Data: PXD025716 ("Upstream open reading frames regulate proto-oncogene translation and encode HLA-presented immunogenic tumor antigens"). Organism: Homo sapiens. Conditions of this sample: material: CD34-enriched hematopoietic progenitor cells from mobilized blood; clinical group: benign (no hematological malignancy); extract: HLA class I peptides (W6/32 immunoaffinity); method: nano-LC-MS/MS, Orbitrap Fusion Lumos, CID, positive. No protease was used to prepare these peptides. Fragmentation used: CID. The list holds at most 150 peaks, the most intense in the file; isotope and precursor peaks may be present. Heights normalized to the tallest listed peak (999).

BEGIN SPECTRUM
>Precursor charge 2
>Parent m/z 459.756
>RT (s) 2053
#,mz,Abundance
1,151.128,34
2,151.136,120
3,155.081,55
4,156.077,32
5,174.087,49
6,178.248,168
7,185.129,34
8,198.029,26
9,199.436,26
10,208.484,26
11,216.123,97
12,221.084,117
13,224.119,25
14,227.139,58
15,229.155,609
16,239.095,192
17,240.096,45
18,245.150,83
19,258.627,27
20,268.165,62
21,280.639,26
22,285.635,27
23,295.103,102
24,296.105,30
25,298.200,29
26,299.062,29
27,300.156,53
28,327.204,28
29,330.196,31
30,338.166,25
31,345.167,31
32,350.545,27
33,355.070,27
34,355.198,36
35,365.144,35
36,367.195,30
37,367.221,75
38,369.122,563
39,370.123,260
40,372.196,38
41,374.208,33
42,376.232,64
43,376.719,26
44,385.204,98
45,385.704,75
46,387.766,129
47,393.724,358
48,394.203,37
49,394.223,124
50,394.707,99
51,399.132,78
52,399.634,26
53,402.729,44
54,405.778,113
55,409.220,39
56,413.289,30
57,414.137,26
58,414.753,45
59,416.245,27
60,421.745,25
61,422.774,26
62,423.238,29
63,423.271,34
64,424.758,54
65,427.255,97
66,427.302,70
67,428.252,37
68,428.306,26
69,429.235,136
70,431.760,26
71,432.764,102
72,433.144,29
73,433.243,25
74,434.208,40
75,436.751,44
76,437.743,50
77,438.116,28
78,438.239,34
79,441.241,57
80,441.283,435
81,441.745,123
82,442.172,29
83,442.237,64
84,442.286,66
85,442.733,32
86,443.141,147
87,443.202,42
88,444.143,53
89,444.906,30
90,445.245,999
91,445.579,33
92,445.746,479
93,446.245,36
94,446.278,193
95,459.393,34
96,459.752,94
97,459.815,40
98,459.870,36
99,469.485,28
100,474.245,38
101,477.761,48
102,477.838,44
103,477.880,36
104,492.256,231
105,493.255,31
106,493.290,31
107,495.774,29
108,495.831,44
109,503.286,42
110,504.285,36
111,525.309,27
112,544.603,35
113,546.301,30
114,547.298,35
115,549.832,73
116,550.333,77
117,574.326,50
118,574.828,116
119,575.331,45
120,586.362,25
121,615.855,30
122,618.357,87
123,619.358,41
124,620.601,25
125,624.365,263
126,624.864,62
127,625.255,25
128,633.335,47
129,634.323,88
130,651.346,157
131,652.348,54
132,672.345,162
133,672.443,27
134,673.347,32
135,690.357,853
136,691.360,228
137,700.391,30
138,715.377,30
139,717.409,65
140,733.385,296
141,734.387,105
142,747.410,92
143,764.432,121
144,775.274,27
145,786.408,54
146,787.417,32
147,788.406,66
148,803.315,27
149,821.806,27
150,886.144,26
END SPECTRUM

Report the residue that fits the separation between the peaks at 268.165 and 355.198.
The spacing of 87.033 matches serine (S), whose residue mass is 87.032.

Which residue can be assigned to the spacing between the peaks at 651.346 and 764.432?
Spacing 113.086 -> leucine or isoleucine (L/I), residue mass 113.084.

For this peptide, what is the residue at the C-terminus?
That is leucine or isoleucine (L/I).

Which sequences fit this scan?
  GPLSHPTPL (almost certain)

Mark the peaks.
155.08 is b2, 229.16 is y2, 268.17 is b3, 327.20 is a4, 355.20 is b4, 385.20 is b8-H2O(2+), 385.70 is b8-H2O(2+)+i, 427.26 is y4, 459.75 is precursor(2+), 474.25 is b5-H2O, 492.26 is b5, 493.26 is b5+i, 546.30 is y5-H2O, 633.34 is y6-H2O, 651.35 is y6, 652.35 is y6+i, 672.35 is b7-H2O, 673.35 is b7-H2O+i, 690.36 is b7, 691.36 is b7+i, 764.43 is y7

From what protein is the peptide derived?
Nuclear pore complex protein Nup214 (NUP214, P35658), residues 622 to 630.

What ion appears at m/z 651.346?
Ion y6 is the peak at m/z 651.346: the last 6 residues (SHPTPL), charge 1+.